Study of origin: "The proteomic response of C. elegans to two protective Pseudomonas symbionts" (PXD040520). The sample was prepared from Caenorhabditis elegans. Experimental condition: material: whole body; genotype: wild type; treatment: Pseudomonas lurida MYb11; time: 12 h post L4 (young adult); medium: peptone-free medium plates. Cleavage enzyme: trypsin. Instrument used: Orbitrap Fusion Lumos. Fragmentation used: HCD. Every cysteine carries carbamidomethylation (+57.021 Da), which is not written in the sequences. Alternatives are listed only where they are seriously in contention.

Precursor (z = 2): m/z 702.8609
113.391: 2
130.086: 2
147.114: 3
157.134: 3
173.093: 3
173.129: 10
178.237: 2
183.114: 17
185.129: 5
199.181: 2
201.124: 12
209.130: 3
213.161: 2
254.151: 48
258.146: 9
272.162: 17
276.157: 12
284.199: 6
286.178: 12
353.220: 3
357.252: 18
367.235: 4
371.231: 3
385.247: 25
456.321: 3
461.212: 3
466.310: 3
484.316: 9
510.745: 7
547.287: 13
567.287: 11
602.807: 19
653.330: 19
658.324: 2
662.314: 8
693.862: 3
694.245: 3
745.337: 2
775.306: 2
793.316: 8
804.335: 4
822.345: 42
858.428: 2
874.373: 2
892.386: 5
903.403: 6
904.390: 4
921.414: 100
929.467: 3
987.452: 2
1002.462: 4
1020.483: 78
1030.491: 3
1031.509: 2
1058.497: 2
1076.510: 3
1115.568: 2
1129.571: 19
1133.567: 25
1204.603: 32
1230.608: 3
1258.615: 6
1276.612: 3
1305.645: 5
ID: VTALVVCDRDEK
Confidence: almost certain, 99%
PTMs: only the fixed ones; Precursor error: -0.4 ppm; Intensity explained: 90%; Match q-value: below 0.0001; From protein: Uterine Lumin Expressed/locailized (ule-3, Q18947); Residues: 93-104; Residues the ladder does not order: R9-D10
Fragment matches:
y1-NH3: 130.086
y1: 147.114
internal-AL-CO: 157.134
internal-TA: 173.093
a2: 173.129
b2-H2O: 183.114
internal-AL: 185.129
b2: 201.124
internal-LV: 213.161
b3-H2O: 254.151
y2-H2O: 258.146
b3: 272.162
y2: 276.157
internal-ALV: 284.199
internal-TAL: 286.178
a4: 357.252
b4-H2O: 367.235
b4: 385.247
a5: 456.321
y7++: 461.212
b5-H2O: 466.310
b5: 484.316
y8++: 510.745
y4: 547.287
y9++: 567.287
y10++: 602.807
y11++: 653.330
y5: 662.314
precursor-H2O++: 693.862
y6-H2O: 804.335
y6: 822.345
y7-H2O: 903.403
y7-NH3: 904.390
y7: 921.414
y8: 1020.483
b10: 1129.571
y9: 1133.567
y10: 1204.603
b11: 1258.615
y11: 1305.645